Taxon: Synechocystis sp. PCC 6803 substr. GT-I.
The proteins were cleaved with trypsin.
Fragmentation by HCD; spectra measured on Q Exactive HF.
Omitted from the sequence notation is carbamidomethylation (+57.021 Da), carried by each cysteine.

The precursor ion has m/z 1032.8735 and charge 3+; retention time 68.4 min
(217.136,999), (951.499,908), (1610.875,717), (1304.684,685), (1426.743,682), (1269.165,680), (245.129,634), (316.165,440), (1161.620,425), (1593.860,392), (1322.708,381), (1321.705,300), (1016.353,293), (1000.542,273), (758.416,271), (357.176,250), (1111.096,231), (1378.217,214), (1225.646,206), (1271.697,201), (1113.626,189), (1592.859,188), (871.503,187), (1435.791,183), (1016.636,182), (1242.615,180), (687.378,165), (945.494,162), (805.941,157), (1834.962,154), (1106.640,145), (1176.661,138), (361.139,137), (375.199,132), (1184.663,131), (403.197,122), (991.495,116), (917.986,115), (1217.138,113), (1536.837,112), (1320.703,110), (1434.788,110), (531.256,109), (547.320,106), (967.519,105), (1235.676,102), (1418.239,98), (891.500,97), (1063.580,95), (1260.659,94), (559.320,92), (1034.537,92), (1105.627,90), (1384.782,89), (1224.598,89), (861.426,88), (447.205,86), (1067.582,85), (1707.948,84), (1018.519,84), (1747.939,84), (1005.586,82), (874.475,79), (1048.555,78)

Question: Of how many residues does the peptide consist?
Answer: Residue count: 29.

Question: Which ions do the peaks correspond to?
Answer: 375.20 = y3 +AER, 559.32 = y5 +AL, 687.38 = y6 +Q, 758.42 = y7 +A, 871.50 = y8 +L, 1000.54 = y9 +E, 1113.63 = y10 +L, 1184.66 = y11 +A, 1271.70 = y12 +S, 1384.78 = y13 +L, 1610.88 = y15 +PE, 805.94 = y15++, 1747.94 = y16 +H, 874.48 = y16++, 1834.96 = y17 +S, 917.99 = y17++, 967.52 = y18++ +V, 1067.58 = y20++ +SL, 1111.10 = y21++ +S, 1161.62 = y22++ +T, 1225.65 = y23++ +Q, 1269.17 = y24++ +S, 1304.68 = y25++ +A, 1378.22 = y26++ +F, 1426.74 = y27++ +P, 951.50 = y27+++, 245.13 = b2 +MI, 1592.86 = y15-H2O, 1593.86 = y15-NH3, 1217.14 = y23-NH3++, 1418.24 = y27-NH3++, 217.14 = a2, 316.17 = PFA internal, 403.20 = PFAS internal, 531.26 = PFASQ internal

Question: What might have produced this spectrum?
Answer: MIPFASQTSSLVSHPELSALELAQALAER (99%)